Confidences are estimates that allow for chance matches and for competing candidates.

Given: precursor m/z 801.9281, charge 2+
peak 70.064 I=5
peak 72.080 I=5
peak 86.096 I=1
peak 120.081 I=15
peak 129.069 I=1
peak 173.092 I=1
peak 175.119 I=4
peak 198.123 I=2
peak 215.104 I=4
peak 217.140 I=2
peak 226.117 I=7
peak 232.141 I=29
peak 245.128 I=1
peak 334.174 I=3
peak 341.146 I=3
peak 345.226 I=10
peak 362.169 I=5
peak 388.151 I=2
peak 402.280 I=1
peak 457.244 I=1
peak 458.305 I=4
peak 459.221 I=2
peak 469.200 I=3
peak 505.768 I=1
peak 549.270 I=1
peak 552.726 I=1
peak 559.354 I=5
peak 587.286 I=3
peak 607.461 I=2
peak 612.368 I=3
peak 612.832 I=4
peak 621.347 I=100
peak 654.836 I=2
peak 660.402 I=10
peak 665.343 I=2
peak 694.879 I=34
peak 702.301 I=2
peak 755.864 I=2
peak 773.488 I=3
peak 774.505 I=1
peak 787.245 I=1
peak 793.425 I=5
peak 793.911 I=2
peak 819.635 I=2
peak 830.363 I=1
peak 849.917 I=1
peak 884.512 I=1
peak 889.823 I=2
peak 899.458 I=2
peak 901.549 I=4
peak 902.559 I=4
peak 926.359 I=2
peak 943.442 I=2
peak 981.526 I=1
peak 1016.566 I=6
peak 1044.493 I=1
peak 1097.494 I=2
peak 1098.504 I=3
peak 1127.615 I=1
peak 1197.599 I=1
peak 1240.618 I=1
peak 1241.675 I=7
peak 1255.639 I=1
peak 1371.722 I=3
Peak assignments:
mz,ion
175.119,y1 +R
232.141,y2 +G
345.226,y3 +I
458.305,y4 +L
559.354,y5 +T
660.402,y6 +T
773.488,y7 +L
901.549,y8 +Q
1016.566,y9 +D
1241.675,y11 +PQ
621.347,y11++
694.879,y12++ +F
215.104,b2 +VD
362.169,b3 +F
459.221,b4 +P
587.286,b5 +Q
702.301,b6 +D
830.363,b7 +Q
943.442,b8 +L
1044.493,b9 +T
1371.722,b12 +TLI
884.512,y8-NH3
1127.615,y10-NH3
612.832,y11-NH3++
1240.618,b11-H2O
334.174,a3
793.425,precursor-NH3++
198.123,PQ-CO internal
226.117,PQ internal
245.128,FP internal
341.146,PQD internal
469.200,PQDQ internal
70.064,imm(P)
72.080,imm(V)
86.096,imm(L/I)
120.081,imm(F)
902.559,y8 M+1
Sequence: VDFPQDQLTTLIGR 99%
Monoisotopic mass: 1601.8413 Da; Error: +0.2 ppm; Bond coverage: 12 of 13; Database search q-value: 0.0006; Residues whose order the peaks leave open: V1-D2

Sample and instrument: Organism: Equus caballus. Conditions of this sample: material: spermatozoa; method: reversed-phase UHPLC, positive ESI, Q-TOF, auto MS/MS, label-free. The peptides come from proteins digested with trypsin. Fragmentation = CID.